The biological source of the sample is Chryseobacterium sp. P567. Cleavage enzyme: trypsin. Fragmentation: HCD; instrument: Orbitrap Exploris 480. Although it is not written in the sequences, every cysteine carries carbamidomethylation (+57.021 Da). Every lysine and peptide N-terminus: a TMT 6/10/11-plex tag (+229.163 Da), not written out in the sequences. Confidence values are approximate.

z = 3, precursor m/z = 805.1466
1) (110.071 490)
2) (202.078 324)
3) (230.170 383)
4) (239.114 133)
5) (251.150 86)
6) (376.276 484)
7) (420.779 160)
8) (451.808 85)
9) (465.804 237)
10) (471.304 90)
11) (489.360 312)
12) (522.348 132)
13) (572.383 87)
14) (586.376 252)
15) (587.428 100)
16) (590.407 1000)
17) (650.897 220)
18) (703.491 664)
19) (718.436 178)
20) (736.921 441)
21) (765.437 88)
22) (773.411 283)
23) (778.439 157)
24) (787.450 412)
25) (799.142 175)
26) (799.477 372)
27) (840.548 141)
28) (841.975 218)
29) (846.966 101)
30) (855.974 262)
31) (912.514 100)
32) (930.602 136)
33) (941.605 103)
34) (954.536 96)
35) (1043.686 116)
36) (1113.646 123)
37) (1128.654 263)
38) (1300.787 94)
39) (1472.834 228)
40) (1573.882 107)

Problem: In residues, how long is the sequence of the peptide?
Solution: 15 residues.

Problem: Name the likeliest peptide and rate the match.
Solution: KITELQEGDTHLTLK (0.99)

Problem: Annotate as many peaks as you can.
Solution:
110.071  H immonium
230.170  whole tag
239.114  internal TH
251.150  internal HL
376.276  y1
420.779  y5 2+
465.804  b4 2+
471.304  y6 2+
489.360  y2
522.348  b5 2+
586.376  b6 2+
587.428  b1
590.407  y3
650.897  b7 2+
703.491  y4
736.921  b9 2+
778.439  b10-H2O 2+
787.450  b10 2+
799.142  p-H2O 3+
799.477  p-NH3 3+
840.548  y5
846.966  b11-H2O 2+
855.974  b11 2+
912.514  b12 2+
930.602  b4
941.605  y6
954.536  b13-NH3 2+
1043.686  b5
1113.646  y8
1300.787  b7
1472.834  b9
1573.882  b10

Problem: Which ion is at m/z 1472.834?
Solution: The peak at m/z 1472.834 comes from b9, that is, the first 9 residues (KITELQEGD), charge 1+.